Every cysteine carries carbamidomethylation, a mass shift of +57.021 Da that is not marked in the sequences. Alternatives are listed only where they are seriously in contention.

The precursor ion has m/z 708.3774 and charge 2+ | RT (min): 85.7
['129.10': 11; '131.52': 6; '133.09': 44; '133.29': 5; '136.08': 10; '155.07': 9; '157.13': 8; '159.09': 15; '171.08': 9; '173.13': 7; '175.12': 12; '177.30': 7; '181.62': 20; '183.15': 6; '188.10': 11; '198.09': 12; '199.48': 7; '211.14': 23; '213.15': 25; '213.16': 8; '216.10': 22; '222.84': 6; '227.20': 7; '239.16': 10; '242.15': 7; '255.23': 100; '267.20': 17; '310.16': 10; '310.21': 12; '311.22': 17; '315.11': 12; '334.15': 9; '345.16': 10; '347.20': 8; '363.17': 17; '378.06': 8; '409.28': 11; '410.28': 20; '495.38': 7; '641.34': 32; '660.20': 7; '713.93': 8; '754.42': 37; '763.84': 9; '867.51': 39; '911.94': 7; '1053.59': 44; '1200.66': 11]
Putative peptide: NTFWILGYFVR, probability 0.99
Mods: none
Elemental formula: C71H98N16O15
Precursor error: +0.3 ppm
Matched intensity: 36%
Source protein: Ubiquitin conjugation factor E4 A (Ube4A, Q9U4F8)
Organism: Drosophila melanogaster
Precursor neutral mass: 1414.740 Da
Fragment ions: y1 +R at 175.12, y5 at 641.34, y6 +L at 754.42, y7 +I at 867.51, y8 +W at 1053.59, y9 +F at 1200.66, b2 +NT at 216.10, b3 +F at 363.17, b2-H2O at 198.09, b3-H2O at 345.16, a2 at 188.10, imm. Y at 136.08, imm. W at 159.09

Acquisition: The sample was taken from Drosophila melanogaster. Recorded for this sample: material: ovary; extract: streptavidin-enriched biotinylated peptides. For digestion, trypsin was used. Recorded with HCD fragmentation (instrument: Orbitrap Eclipse).